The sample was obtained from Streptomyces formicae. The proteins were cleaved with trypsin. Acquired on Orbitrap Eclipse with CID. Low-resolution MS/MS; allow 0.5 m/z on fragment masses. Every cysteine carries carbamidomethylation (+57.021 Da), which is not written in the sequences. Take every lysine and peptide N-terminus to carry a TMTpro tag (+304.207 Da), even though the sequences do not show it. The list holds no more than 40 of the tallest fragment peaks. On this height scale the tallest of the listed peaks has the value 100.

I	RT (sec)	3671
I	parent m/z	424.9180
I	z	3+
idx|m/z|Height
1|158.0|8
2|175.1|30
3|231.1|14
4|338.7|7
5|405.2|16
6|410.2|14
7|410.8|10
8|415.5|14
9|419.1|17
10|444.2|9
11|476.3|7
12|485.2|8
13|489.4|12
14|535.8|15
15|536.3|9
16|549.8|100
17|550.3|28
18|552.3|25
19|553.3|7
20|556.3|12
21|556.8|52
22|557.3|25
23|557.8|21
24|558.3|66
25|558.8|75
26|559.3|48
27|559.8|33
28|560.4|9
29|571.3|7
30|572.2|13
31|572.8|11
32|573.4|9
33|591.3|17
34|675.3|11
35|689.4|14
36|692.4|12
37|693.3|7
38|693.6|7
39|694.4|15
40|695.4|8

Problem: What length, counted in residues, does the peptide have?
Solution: 7 amino acid residues.

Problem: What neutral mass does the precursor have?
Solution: With 1.00728 as the proton mass, (m/z − 1.00728) × 3 = 1271.732 Da.

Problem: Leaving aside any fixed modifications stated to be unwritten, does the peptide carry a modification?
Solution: Modifications to report: none.

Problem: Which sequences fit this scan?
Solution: RFIFTER
Confidence: 0.99

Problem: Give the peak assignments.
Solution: 158.0: y1-NH3+; 175.1: y1+; 231.1: b1++; 405.2: y3+; 419.1: p-H2O+++; 476.3: b5-H2O++; 485.2: b5++; 549.8: b6++; 552.3: y4+; 553.3: y4+ iso1; 591.3: b2-NH3+

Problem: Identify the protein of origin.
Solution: Small ribosomal subunit protein uS2 (rpsB, A0A291QG86), residues 29 to 35.

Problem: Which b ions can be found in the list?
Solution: b1, b5 and b6.

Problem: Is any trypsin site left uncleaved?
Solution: Uncut after R1; total 1.